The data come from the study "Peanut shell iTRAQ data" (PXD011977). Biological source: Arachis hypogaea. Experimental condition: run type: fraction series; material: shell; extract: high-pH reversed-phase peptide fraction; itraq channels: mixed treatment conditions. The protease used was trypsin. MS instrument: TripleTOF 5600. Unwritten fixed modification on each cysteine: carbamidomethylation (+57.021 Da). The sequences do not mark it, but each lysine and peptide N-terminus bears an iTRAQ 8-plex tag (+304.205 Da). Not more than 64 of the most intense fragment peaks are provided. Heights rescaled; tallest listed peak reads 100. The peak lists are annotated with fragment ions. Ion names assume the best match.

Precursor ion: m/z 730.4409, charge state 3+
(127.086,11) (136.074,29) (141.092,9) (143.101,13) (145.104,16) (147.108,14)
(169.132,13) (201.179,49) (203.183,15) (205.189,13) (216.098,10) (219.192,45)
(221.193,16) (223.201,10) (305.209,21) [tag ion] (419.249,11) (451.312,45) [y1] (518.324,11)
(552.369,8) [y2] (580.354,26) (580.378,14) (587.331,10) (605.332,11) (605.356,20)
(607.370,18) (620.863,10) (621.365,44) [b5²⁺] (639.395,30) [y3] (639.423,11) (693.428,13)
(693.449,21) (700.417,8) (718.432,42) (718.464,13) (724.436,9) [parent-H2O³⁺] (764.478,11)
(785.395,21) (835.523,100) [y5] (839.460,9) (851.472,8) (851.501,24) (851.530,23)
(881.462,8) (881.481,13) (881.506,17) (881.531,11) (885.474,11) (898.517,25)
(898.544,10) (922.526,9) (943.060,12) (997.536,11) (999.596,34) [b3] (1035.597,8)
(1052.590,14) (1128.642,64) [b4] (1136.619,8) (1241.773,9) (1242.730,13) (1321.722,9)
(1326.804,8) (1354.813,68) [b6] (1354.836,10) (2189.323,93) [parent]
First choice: FKDEIIPVSTK
Match probability: 99%
Close rivals: -
PTMs: only the fixed ones
Formula: C80[13C]21H169N22[15N]3O27
Theoretical neutral mass: 2188.3235 Da
Error: -10.3 ppm
Intensity explained: 39%
Backbone bonds with an ion: 7 of 10
Order not shown by the fragments: F1-D3, P7-V8